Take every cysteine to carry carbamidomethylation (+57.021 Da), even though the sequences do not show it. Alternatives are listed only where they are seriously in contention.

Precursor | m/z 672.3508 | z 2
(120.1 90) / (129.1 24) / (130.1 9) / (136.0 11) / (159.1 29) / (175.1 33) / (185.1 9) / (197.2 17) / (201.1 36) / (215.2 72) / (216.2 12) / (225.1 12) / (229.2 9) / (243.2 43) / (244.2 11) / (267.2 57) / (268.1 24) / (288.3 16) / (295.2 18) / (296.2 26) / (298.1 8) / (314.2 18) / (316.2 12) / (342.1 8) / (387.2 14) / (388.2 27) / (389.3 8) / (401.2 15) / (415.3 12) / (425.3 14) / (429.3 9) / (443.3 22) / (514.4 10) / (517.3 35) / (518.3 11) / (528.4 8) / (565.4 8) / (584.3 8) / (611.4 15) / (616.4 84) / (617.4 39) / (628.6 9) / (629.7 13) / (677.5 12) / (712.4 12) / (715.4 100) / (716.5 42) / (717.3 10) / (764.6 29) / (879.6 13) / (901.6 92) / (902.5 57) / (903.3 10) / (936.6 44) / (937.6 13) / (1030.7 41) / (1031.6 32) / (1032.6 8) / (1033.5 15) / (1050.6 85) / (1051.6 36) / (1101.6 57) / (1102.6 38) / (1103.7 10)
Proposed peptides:
* ELAEWVVENVR 0.99
Modified residues: none; Elemental formula: C60H94N16O19; Precursor mass error: -0.8 ppm; Intensity explained: 56%; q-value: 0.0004; From protein: Reticulocalbin-3 (A0A913XEB8); Residues: 97-107; Species: Exaiptasia diaphana; Neutral mass: 1342.687 Da; Order not fixed by the main ion series: E1-L2, N9-V10
Ions assigned:
(120.1 90) "none" / (129.1 24) "none" / (130.1 9) "none" / (136.0 11) "none" / (159.1 29) "imm W" / (175.1 33) "y1" / (185.1 9) "none" / (197.2 17) "none" / (201.1 36) "none" / (215.2 72) "a2" / (216.2 12) "none" / (225.1 12) "b2-H2O" / (229.2 9) "none" / (243.2 43) "b2" / (244.2 11) "none" / (267.2 57) "none" / (268.1 24) "none" / (288.3 16) "none" / (295.2 18) "none" / (296.2 26) "b3-H2O" / (298.1 8) "none" / (314.2 18) "b3" / (316.2 12) "none" / (342.1 8) "none" / (387.2 14) "none" / (388.2 27) "y3" / (389.3 8) "y3 iso1" / (401.2 15) "none" / (415.3 12) "a4" / (425.3 14) "b4-H2O" / (429.3 9) "none" / (443.3 22) "b4" / (514.4 10) "none" / (517.3 35) "y4" / (518.3 11) "y4 iso1" / (528.4 8) "none" / (565.4 8) "none" / (584.3 8) "none" / (611.4 15) "b5-H2O" / (616.4 84) "y5" / (617.4 39) "y5 iso1" / (628.6 9) "none" / (629.7 13) "none" / (677.5 12) "none" / (712.4 12) "none" / (715.4 100) "y6" / (716.5 42) "y6 iso1" / (717.3 10) "none" / (764.6 29) "none" / (879.6 13) "none" / (901.6 92) "y7" / (902.5 57) "y7 iso1" / (903.3 10) "none" / (936.6 44) "none" / (937.6 13) "none" / (1030.7 41) "y8" / (1031.6 32) "y8 iso1" / (1032.6 8) "none" / (1033.5 15) "none" / (1050.6 85) "none" / (1051.6 36) "none" / (1101.6 57) "y9" / (1102.6 38) "y9 iso1" / (1103.7 10) "none"

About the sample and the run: Species: Exaiptasia diaphana. Sample details: material: host tissue fraction (symbionts removed). The peptides result from digestion with trypsin. Instrument: Orbitrap Fusion Lumos, HCD. Fragment masses are of low resolution, good to about 0.5 m/z.